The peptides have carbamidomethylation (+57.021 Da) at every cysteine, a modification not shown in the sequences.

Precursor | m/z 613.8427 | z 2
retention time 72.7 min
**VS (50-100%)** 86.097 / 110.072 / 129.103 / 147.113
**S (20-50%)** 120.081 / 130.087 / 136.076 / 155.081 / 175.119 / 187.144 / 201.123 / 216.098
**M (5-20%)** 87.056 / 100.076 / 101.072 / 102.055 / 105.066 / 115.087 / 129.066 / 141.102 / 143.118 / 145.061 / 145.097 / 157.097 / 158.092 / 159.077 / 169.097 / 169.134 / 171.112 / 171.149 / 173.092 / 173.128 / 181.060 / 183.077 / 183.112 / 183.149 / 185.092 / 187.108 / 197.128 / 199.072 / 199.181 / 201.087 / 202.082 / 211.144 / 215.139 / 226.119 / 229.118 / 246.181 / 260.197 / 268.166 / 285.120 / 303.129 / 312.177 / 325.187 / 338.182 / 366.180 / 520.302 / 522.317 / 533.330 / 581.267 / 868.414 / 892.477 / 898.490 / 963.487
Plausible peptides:
* SQIDHLSSIVK 0.99
Modified residues: none
Elemental formula: C53H91N15O18
Calculated mass: 1225.6667 Da
Explained intensity: 41%
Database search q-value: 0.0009
Protein: Putative syntaxin-5 (syx-5, Q20797)
Precursor neutral mass: 1225.671 Da
Residues whose order the peaks leave open: S1-Q2, D4-H5
What each peak is:
* 86.097 = imm(L/I)
* 101.072 = imm(Q)
* 110.072 = imm(H)
* 129.103 = y1-H2O
* 130.087 = y1-NH3
* 147.113 = y1
* 199.072 = b2-NH3
* 216.098 = b2
* 246.181 = y2
* 338.182 = int. HLS
* 533.330 = y5
* 581.267 = b5
* 868.414 = b8
* 898.490 = y8
* 963.487 = b9-H2O

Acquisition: Species listed for the study: Caenorhabditis elegans and Homo sapiens. Protease used: trypsin. These are HCD spectra acquired on Q Exactive HF.